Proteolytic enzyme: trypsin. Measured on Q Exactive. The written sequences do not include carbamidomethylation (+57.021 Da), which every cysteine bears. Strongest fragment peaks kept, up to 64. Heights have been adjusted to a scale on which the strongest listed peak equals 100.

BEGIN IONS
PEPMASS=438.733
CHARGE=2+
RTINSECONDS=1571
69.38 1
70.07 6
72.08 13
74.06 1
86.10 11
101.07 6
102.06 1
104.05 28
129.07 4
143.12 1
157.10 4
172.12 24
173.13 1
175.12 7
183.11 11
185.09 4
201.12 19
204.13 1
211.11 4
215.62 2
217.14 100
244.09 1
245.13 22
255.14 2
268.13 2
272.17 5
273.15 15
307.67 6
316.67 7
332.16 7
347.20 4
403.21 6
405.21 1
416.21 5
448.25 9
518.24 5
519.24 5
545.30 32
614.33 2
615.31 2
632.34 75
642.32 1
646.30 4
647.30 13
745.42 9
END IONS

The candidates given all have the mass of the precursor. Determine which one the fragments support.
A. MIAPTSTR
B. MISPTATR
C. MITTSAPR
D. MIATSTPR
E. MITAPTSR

Result: B, MISPTATR.

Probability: 99%
Peak labels: 70.07: imm. P, 74.06: imm. T, 86.10: imm. L/I, 104.05: imm. M, 157.10: internal SP-CO, 173.13: internal IS-CO, 175.12: y_1, 183.11: internal IS-H2O, 185.09: internal SP, 201.12: internal IS, 215.62: y_4-H2O(2+), 217.14: a_2, 245.13: b_2, 273.15: y_5(2+), 307.67: y_6-H2O(2+), 316.67: y_6(2+), 332.16: b_3, 347.20: y_3, 448.25: y_4, 545.30: y_5, 614.33: y_6-H2O, 615.31: y_6-NH3, 632.34: y_6, 745.42: y_7